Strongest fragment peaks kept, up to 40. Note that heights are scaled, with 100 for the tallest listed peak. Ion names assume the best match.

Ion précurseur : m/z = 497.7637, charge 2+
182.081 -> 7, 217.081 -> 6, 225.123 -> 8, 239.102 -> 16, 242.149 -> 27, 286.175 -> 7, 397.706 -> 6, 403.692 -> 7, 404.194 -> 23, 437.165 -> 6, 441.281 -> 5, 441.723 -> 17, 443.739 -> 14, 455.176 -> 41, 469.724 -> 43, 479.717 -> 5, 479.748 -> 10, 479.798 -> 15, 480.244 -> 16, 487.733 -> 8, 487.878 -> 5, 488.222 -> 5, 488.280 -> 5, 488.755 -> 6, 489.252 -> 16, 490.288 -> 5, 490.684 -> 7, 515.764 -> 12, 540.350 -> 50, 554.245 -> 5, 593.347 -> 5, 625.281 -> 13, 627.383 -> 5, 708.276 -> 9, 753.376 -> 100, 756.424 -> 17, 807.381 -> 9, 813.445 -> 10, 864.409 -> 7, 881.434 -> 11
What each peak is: 182.081 -> y1+ +Y, 239.102 -> y2+ +G, 455.176 -> y4+ +SE, 554.245 -> y5+ +V, 625.281 -> y6+ +A, 753.376 -> y7+ +K, 881.434 -> y8+ +Q, 242.149 -> b2+ +IQ, 441.281 -> b4+ +KA, 540.350 -> b5+ +V, 627.383 -> b6+ +S, 756.424 -> b7+ +E, 813.445 -> b8+ +G, 437.165 -> y4-H2O+, 864.409 -> y8-NH3+, 225.123 -> b2-NH3+, 488.755 -> parent-H2O++, 489.252 -> parent-NH3++, 217.081 -> SE internal
Suggested sequence: IQKAVSEGY (confidence 99%)
Modified residues: none | Bonds covered: 8 of 8 | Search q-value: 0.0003 | Organism: Homo sapiens | Observed mass: 993.513 Da | Order not shown by the fragments: none

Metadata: Source organism: Homo sapiens. Recorded for this sample: material: tumor tissue; clinical group: clear cell renal cell carcinoma; extract: HLA class I peptides (W6/32 immunoprecipitation). Note that the peptides were measured with no protease digestion. Instrument and fragmentation method: LTQ Orbitrap, CID.